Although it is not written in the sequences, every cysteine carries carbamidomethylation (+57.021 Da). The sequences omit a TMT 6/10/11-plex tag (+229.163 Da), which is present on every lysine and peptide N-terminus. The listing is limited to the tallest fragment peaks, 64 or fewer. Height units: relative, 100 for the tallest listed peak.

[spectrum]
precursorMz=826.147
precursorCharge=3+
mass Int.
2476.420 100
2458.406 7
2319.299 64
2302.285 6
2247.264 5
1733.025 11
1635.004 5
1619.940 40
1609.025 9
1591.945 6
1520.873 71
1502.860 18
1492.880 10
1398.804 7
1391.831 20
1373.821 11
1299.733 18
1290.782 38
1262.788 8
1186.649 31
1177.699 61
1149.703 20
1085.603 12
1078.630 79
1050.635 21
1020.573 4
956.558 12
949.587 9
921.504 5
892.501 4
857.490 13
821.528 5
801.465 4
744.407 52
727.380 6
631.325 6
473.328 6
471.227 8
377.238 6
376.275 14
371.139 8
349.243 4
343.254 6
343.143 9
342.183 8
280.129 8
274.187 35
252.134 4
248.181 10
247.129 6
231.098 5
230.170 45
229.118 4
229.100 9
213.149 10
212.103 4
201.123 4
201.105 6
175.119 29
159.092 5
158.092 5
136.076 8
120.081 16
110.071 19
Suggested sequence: FSKQEVITEVIPMLEVR
Probability: 0.99
Next best: -
Modified residues: only the fixed ones
Formula: C107[13C]8H192N24[15N]2O31S
Matched intensity: 79%
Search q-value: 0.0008
From protein: Syntaxin-binding protein 5 (STXBP5, Q5T5C0)
Taxon: Homo sapiens
Order not shown by the fragments: S2-K3, P12-E15
Fragment matches: 175.119: y1 | 274.187: y2 | 744.407: y6 | 857.490: y7 | 956.558: y8 | 1085.603: y9 | 1186.649: y10 | 1299.733: y11 | 1398.804: y12 | 377.238: b1 | 821.528: b3 | 949.587: b4 | 1078.630: b5 | 1177.699: b6 | 1290.782: b7 | 1391.831: b8 | 1520.873: b9 | 1619.940: b10 | 1733.025: b11 | 158.092: y1-NH3 | 727.380: y6-NH3 | 1373.821: b8-H2O | 1502.860: b9-H2O | 801.465: b10-H2O++ | 349.243: a1 | 1050.635: a5 | 1149.703: a6 | 1262.788: a7 | 1492.880: a9 | 1591.945: a10 | 2476.420: p | 201.105: int. PM-CO | 201.123: int. EV-CO | 229.100: int. PM | 229.118: int. EV | 231.098: int. TE | 342.183: int. IPM | 471.227: int. PMLE | 120.081: imm F | 230.170: intact tag

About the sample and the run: The sample material stems from Homo sapiens. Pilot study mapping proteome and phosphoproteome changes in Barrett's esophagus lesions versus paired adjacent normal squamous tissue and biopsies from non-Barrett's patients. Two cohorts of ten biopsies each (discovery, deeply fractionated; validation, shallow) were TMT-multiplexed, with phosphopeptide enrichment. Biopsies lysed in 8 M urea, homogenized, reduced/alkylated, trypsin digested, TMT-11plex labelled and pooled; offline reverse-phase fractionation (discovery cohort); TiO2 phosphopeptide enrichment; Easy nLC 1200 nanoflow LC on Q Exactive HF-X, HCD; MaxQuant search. Sample details: material: esophageal biopsy; multiplexed: Barrett's esophagus, paired adjacent normal and non-Barrett's control biopsies. The peptides come from proteins digested with trypsin. What were the spectra measured on? Q Exactive HF-X. The software merged each recognised isotope cluster into one peak at charge 1.